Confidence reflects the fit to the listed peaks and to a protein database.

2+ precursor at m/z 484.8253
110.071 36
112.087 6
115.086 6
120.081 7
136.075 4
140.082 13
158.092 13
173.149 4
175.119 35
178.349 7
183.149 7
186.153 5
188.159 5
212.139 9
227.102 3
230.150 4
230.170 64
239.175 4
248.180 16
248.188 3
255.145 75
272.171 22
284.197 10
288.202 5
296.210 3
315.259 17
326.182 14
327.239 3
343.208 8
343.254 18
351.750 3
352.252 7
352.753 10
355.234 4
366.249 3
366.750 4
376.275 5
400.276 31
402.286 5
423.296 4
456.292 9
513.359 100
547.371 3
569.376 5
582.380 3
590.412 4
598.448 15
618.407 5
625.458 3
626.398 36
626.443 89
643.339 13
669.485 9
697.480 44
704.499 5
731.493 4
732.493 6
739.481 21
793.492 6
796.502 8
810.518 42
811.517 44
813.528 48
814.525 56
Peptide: [TMT6plex]-LGLLAPR
Certainty: very strong, 99%
Precursor error: -2.2 ppm
Cleavages seen: 6 of 6
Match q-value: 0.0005
Fragment assignments: imm R-NH3 (112.087); y1-NH3 (158.092); y1 (175.119); cleaved tag (230.170); y2-NH3 (255.145); y2 (272.171); GLL internal (284.197); a1 (315.259); y3-NH3 (326.182); y3 (343.208); b1 (343.254); GLLA internal (355.234); b2 (400.276); y4 (456.292); b3 (513.359); y5 (569.376); a4 (598.448); y6 (626.398); b4 (626.443); a5 (669.485); b5 (697.480)

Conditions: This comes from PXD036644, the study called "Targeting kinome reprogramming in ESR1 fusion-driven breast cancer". The study covers Homo sapiens and Mus musculus. Digestion was done with trypsin. Fragmentation: HCD; instrument: LTQ Orbitrap.